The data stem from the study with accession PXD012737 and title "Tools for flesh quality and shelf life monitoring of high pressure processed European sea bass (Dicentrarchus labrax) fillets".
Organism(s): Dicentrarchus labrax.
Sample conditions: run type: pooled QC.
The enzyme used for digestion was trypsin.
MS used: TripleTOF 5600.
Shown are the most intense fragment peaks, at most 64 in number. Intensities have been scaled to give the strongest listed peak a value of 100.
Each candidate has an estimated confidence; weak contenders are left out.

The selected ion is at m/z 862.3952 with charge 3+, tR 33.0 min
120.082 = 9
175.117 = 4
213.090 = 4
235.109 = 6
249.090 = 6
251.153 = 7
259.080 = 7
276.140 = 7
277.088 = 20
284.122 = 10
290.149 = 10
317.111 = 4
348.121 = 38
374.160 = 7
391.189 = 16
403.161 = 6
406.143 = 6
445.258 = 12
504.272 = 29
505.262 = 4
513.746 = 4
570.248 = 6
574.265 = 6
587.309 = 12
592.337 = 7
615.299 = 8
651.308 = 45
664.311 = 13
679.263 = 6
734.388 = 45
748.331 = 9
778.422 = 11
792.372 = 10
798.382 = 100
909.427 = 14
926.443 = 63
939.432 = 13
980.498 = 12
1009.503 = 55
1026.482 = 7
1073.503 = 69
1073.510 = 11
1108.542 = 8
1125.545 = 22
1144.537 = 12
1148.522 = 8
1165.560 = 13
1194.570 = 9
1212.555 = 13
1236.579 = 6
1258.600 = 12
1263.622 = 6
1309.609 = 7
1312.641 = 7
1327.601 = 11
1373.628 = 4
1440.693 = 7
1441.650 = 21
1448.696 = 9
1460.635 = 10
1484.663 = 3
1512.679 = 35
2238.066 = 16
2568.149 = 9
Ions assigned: 175.117 -> y1, 290.149 -> y2, 391.189 -> y3, 504.272 -> y4, 651.308 -> y5, 798.382 -> y6, 926.443 -> y7, 1073.510 -> y8, 1144.537 -> y9, 1258.600 -> y10, 1373.628 -> y11, 1460.635 -> y12, 2238.066 -> y19, 277.088 -> b2, 348.121 -> b3, 792.372 -> b7, 939.432 -> b8, 1026.482 -> b9, 513.746 -> b9²⁺, 1125.545 -> b10, 1212.555 -> b11, 1327.601 -> b12, 664.311 -> b12²⁺, 1441.650 -> b13, 1512.679 -> b14, 1148.522 -> b20²⁺, 374.160 -> y3-NH3, 734.388 -> y6-CH4SO, 909.427 -> y7-NH3, 259.080 -> b2-H2O, 284.122 -> b3-CH4SO, 1194.570 -> b11-H2O, 1309.609 -> b12-H2O, 748.331 -> b14-NH3²⁺, 249.090 -> a2, 235.109 -> internal FS, 251.153 -> internal HI, 317.111 -> internal SDN, 445.258 -> internal PPHI, 120.082 -> immonium F
Rank 1: M[Oxidation]EAPPHIFSVSDNAFQFM[Oxidation]LTDR (99%)
Chemical formula: C114H169N29O36S2; Error: -3.4 ppm; Measured neutral mass: 2584.164 Da